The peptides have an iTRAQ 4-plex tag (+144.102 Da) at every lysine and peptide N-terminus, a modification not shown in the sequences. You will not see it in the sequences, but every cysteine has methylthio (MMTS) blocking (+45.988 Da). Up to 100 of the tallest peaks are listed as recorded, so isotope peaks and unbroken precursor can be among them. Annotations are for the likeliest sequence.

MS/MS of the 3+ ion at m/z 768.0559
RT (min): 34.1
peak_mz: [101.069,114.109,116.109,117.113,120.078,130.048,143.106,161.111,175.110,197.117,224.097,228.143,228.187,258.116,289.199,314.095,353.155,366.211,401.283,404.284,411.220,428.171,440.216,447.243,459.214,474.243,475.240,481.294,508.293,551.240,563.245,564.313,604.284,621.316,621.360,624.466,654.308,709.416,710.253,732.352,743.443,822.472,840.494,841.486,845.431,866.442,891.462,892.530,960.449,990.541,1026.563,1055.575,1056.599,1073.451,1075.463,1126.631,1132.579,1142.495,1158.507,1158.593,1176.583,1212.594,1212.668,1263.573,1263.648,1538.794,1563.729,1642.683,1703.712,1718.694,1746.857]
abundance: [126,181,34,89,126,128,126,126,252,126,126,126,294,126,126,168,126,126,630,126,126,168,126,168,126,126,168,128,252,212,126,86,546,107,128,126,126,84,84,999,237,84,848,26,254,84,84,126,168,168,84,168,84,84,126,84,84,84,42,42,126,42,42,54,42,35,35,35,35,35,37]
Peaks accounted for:
b5	732.352
y8	840.494
y3	401.283
b4	604.284
b6	845.431
y7	743.443
reporter ion	114.109
b3	475.240
a3	447.243
b7	960.449
y10	1055.575
internal PGGLD	440.216
b8	1075.463
reporter ion	117.113
y8-H2O	822.472
y11	1126.631
b9-H2O	1158.507
reporter ion	116.109
Assignment: GSWEQIDDTASQPGGLDLLR [99%]
Modifications: only the fixed ones
Calculated mass: 2301.1359 Da
Mass error: +4.3 ppm
Explained intensity: 46%
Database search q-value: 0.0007
Protein: Peptidase S28 (COLO4_29659, A0A1R3HDV3)
Position in protein: 253-272
Taxon: Corchorus olitorius
Order not fixed by the main ion series: G1-W3, S11-Q12, G14-D17, L18-R20

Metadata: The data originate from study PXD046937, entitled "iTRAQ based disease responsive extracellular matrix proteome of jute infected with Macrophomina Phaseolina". The sample material stems from Corchorus olitorius. Sample conditions: run type: fraction series; material: seedling extracellular matrix; extract: CaCl2-extracted cell wall proteins; itraq mix: uninfected control (114), Macrophomina phaseolina infected 24 h (115), 48 h (116), 96 h (117); fraction: SCX fraction 4. The digest was prepared with trypsin. The measurements were made on TripleTOF 6600.